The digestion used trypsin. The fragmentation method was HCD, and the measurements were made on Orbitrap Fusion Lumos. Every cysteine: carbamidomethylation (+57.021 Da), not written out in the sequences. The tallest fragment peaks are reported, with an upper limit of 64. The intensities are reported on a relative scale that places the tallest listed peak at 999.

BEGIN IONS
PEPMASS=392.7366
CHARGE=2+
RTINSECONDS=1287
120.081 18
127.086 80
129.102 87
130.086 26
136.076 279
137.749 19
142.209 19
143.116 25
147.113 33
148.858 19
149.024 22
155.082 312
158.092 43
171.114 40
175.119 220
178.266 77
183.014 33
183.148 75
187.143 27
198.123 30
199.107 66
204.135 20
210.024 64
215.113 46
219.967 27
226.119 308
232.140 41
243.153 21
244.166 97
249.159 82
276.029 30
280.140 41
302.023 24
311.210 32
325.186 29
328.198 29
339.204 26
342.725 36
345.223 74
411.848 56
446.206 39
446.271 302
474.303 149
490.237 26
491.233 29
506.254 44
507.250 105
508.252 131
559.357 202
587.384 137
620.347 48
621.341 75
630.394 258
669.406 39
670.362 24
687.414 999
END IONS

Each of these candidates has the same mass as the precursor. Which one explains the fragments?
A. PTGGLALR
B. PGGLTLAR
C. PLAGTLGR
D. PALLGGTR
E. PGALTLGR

Selected: E, PGALTLGR.

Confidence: high, 99%
Explained peaks: a2 127.086, int(LG-28) 143.116, b2 155.082, y1-17 158.092, int(LG) 171.114, y1 175.119, a3 198.123, y2-17 215.113, b3 226.119, y2 232.140, a4 311.210, y3-17 328.198, b4 339.204, y3 345.223, y4 446.271, y5 559.357, y6 630.394, y7-18 669.406, y7 687.414